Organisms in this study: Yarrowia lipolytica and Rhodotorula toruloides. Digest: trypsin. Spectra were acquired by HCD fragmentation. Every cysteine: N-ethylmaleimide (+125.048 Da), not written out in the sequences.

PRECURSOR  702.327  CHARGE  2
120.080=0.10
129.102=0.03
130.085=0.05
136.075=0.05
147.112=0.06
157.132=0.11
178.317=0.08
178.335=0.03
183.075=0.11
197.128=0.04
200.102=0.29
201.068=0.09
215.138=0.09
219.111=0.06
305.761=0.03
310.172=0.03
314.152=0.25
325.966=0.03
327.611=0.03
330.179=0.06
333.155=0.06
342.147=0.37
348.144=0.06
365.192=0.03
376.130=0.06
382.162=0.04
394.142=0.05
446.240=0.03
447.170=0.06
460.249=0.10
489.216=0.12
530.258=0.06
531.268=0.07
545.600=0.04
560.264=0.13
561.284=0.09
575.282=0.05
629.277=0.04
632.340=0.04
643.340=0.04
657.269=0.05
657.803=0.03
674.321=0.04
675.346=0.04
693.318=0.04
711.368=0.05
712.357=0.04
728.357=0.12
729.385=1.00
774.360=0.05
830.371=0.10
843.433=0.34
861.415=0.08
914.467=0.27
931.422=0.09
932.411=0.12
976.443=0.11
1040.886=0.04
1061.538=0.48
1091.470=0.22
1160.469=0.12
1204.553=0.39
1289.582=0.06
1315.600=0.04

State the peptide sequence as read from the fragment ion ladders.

The precursor, m/z 702.327 with charge state 2+, has neutral mass 1402.639 Da.

y series read C-terminus first; origin at water plus a proton (19.018):
y1 147.112: +128.094 = K
y2 310.172: +163.060 = Y
y4 530.258: +220.086 = perhaps G + Y (order unknown)
y5 643.340: +113.082 = L/I
y7 861.415: +218.075 = perhaps A + M(+15.99), or M + S (order unknown)
y8 976.443: +115.028 = D
y9 1091.470: +115.027 = D
y10 1204.553: +113.083 = L/I
MH+ - last y ion: 199.09 = perhaps A + Q (order unknown)

b-ion ladder, read starting at the N-terminus, from a single proton (1.007):
b2 200.102: +199.095 = perhaps A + Q (order unknown)
b? 931.422: +731.320 = a gap that this step does not resolve
Gap between the last b ion and the whole peptide (MH+, less water): 454.21 = a gap that this step does not resolve

Given the precursor mass, the b ion at 931.422 and the y ion at 530.258 break bonds that are 57.03 apart: G
Given the precursor mass, the b ion at 931.422 and the y ion at 310.172 break bonds that are 163.06 apart: Y

Combined: <gap 199.095>LDD<gap 218.075>LGYYK. These steps give only the mass of each gap. Mass does not tell L from I, so L stands for either.

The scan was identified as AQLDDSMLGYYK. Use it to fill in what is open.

AQ weighs 199.096, for the gap of 199.095.
SM weighs 218.073, for the gap of 218.075.
Peptide mass: 1402.644 Da (calculated).

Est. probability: 99%
Matched peaks: y1-H2O = 129.10 | y1-NH3 = 130.09 | immonium Y = 136.08 | y1 = 147.11 | b2-NH3 = 183.08 | b2 = 200.10 | y2 = 310.17 | y4 = 530.26 | y5 = 643.34 | y11-H2O^2 = 657.80 | prec-H2O^2 = 693.32 | y7 = 861.42 | b9 = 931.42 | y8 = 976.44 | y9 = 1091.47 | y10 = 1204.55 | y11-NH3 = 1315.60